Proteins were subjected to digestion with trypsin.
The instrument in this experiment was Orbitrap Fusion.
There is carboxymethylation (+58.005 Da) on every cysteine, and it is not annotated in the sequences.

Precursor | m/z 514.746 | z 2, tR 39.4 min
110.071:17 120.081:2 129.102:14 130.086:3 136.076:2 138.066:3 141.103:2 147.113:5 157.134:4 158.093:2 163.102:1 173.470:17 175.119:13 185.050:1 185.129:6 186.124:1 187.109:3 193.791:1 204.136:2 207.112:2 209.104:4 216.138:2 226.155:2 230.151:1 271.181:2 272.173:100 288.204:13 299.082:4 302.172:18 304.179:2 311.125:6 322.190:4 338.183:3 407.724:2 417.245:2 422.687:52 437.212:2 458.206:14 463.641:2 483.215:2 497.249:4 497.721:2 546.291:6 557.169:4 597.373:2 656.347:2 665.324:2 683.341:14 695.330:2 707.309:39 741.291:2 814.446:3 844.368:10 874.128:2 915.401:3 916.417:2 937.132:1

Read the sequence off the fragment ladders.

The neutral mass of the precursor (m/z 514.746, 2+) is 1027.477 Da.

y series (read from the C-terminus; start 19.018, water plus a proton):
y1 175.119: +156.101 = R
y2 288.204: +113.085 = L/I
y3 417.245: +129.041 = E
y4 546.291: +129.046 = E
y5 707.309: +161.018 = C(+58.01)
y6 844.368: +137.059 = H
y7 915.401: +71.033 = A
The whole peptide (MH+) lies 113.08 above the last y ion, matching L/I

b series (read from the N-terminus; start 1.007, a proton):
b2 185.129: +184.122 = a gap that may be A + L/I (this step gives no order)
b3 322.190: +137.061 = H
b? 741.291: +419.101 = a gap, left open
What remains between the final b ion and the whole peptide (MH+, less water)? 269.18 = a gap that may be L/I + R (this step gives no order)

Matched to LAHCEELR, 1027.476 Da calc. The mass differences alone cannot distinguish L from I.

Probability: 0.99
Peak assignments: 422.687 [y6++]; 707.309 [y5]; 110.071 [imm H]; 458.206 [y7++]; 288.204 [y2]; 175.119 [y1]; 844.368 [y6]; 546.291 [y4]; 185.129 [b2]; 157.134 [a2]; 209.104 [internal AH]; 322.190 [b3]; 557.169 [internal HCEE]; 299.082 [internal HC]; 915.401 [y7]; 304.179 [b3-H2O]; 417.245 [y3]; 158.093 [y1-NH3]; 271.181 [y2-NH3]; 741.291 [b6]